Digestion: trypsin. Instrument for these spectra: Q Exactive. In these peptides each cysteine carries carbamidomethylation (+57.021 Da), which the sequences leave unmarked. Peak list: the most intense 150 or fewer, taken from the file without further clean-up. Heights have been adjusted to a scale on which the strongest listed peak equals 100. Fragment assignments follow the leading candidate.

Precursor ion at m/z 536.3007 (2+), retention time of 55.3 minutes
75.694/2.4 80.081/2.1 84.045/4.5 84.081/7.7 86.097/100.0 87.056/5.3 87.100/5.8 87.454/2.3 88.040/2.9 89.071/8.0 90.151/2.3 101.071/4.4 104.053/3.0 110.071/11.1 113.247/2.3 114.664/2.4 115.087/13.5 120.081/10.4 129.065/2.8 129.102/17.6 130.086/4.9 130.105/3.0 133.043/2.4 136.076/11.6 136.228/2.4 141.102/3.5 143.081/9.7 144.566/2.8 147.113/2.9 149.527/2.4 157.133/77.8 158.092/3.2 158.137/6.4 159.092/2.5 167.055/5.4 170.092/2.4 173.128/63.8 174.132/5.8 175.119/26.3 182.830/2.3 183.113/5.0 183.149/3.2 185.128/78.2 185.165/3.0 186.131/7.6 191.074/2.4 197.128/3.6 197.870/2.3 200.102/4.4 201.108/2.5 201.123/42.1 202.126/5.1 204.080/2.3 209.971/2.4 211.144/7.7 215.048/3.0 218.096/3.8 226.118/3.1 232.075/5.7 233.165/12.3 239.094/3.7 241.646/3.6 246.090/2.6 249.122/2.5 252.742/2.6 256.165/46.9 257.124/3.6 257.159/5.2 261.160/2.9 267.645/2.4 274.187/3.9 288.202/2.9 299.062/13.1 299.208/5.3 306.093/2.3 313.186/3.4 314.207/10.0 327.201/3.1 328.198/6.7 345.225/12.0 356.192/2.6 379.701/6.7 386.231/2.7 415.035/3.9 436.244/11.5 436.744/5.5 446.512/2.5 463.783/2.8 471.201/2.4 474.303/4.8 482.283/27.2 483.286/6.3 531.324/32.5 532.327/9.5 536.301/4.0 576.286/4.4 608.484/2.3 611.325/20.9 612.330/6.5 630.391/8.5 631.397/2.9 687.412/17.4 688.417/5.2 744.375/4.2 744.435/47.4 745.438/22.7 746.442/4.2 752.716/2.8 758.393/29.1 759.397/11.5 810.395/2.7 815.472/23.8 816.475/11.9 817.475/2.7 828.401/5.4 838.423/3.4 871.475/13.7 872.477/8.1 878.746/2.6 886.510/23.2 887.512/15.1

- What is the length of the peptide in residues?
  Its length is 9 residues.

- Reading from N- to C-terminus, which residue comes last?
  The residue is arginine (R).

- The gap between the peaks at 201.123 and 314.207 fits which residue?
  The distance between the peaks is 113.084, which fits the residue mass of leucine or isoleucine (L/I), 113.084.

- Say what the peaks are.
  - Imm-L/I, 86.097
- a(2), 173.128
- b(2), 201.123
- y(6), 758.393
- y(4), 482.283
- y(1), 175.119
- y(5), 611.325
- y(7), 871.475
- y(3), 345.225
- y(6) iso1, 759.397
- y(7)^2, 436.244
- Imm-H, 110.071
- Imm-F, 120.081
- b(3), 314.207
- y(7) iso1, 872.477
- y(6)^2, 379.701
- y(3)-17, 328.198
- y(5) iso1, 612.330
- y(4) iso1, 483.286
- a(2) iso1, 174.132
- Imm-L/I iso1, 87.100
- y(7)^2 iso1, 436.744
- b(2) iso1, 202.126
- b(2)-18, 183.113
- Imm-E-18, 84.045
- p^2, 536.301
- y(4)^2, 241.646
- y(1)-17, 158.092
- y(2), 288.202
- internal FEHG, 471.201

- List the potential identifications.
  #1 SLLFEHGIR, confident